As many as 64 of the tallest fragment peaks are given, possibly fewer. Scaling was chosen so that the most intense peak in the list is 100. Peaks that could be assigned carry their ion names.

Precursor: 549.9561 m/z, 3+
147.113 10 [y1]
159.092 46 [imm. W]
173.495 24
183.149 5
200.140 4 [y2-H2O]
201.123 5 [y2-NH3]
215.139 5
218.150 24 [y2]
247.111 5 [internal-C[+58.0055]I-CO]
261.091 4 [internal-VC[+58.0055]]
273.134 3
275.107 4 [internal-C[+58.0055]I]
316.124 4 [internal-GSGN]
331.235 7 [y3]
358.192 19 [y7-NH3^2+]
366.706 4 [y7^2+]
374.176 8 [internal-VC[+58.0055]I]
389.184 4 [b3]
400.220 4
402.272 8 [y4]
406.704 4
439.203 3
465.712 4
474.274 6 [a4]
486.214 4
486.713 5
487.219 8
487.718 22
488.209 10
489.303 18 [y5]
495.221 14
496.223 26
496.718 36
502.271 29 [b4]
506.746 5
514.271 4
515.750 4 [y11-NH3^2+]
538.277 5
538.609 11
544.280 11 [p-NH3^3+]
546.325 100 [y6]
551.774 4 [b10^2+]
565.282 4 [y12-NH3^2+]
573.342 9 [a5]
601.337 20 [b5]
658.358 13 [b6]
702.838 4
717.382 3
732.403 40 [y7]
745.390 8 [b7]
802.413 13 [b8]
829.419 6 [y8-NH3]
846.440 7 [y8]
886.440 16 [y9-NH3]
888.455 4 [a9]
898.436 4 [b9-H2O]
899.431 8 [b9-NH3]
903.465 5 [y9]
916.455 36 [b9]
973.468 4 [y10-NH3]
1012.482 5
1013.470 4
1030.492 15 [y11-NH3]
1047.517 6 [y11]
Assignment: KVC[+58.0055]IVGSGNWGSAIAK [very strong]
Formula: C72H118N20O22S; Precursor error: +0.9 ppm; Intensity explained: 72%; Bond coverage: 13 of 15; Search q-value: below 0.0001; Precursor neutral mass: 1646.846 Da

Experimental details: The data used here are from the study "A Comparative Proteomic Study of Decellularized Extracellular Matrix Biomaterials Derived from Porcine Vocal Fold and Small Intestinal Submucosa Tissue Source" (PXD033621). Organism of origin: Sus scrofa. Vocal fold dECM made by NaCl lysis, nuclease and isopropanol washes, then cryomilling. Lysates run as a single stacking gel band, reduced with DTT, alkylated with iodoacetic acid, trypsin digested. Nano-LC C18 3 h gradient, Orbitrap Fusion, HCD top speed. Recorded for this sample: material: vocal fold; treatment: native (not decellularized). Protease for the digest: trypsin. MS used: Orbitrap Fusion.